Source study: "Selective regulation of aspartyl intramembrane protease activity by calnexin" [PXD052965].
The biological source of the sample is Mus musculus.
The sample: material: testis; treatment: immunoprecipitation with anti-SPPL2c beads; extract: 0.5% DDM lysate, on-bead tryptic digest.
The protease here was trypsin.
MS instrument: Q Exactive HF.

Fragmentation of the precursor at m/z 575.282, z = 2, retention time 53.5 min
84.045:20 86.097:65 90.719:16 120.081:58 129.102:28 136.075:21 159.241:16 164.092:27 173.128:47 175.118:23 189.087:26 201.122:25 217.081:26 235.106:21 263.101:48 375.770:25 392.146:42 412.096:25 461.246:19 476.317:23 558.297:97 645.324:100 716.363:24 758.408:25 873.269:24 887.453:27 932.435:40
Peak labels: [(645.324, "y6"), (558.297, "y5"), (86.097, "imm. L/I"), (120.081, "imm. F"), (263.101, "b2"), (173.128, "LS-CO internal"), (392.146, "b3"), (887.453, "y8"), (201.122, "LS internal"), (758.408, "y7"), (175.118, "y1"), (235.106, "a2"), (84.045, "imm. E-H2O"), (461.246, "y4")]
Assignment: FDELSPSAQR
Estimated confidence: confident
Mods: none | Chemical formula: C49H76N14O18 | Cleavages seen: 6 of 9 | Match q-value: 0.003 | Source protein: Sarcoplasmic/endoplasmic reticulum calcium ATPase 2 (Atp2a2, O55143) | Position in protein: 657-666 | Precursor neutral mass: 1148.549 Da | Specificity: one end was not made by the enzyme | Stretches of unproven order: F1-D2, S7-Q9